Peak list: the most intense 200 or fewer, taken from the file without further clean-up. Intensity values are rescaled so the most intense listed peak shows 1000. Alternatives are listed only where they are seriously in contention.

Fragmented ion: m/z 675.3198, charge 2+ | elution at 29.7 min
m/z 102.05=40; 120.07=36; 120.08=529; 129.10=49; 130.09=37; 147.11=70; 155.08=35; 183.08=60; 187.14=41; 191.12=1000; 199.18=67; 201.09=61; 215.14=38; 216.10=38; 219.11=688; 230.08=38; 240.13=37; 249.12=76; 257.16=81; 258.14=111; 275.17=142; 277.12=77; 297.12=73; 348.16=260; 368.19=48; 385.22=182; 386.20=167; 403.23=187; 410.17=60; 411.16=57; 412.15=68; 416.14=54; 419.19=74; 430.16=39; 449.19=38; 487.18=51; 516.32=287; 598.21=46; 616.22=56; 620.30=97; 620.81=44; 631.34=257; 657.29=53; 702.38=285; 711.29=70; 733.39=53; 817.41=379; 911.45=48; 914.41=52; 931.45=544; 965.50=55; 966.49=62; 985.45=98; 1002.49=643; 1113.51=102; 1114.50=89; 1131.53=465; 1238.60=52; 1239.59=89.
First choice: AFEANDADIQQK
Est. probability: 99%
PTMs: none | Formula: C57H88N16O22 | Calculated monoisotopic mass: 1348.6259 Da | Share of listed intensity explained: 81% | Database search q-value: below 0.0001 | Protein match: IWS1 transcription factor, putative (TGME49_227560, S8G6A2) | Protein positions: 376-387 | Observed mass: 1348.625 Da | Residues whose order the peaks leave open: A1-F2
Fragment annotation: 102.05 immonium E, 120.08 immonium F, 129.10 y1-H2O, 130.09 y1-NH3, 147.11 y1, 183.08 int EA-H2O, 191.12 a2, 201.09 int EA, 219.11 b2, 230.08 int ND, 249.12 int FE-CO, 257.16 y2-H2O, 258.14 y2-NH3, 275.17 y2, 277.12 int FE, 348.16 b3, 385.22 y3-H2O, 386.20 y3-NH3, 403.23 y3, 416.14 int NDAD, 419.19 b4, 516.32 y4, 631.34 y5, 702.38 y6, 817.41 y7, 931.45 y8, 1002.49 y9, 1113.51 y10-H2O, 1114.50 y10-NH3, 1131.53 y10

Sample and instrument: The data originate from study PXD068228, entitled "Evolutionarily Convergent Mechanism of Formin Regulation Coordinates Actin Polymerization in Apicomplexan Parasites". Organism(s): Toxoplasma gondii ME49. Experimental condition: strain: ME49; extract: in-gel tryptic digest. The proteins had been digested by trypsin. Spectra were acquired on Orbitrap Eclipse.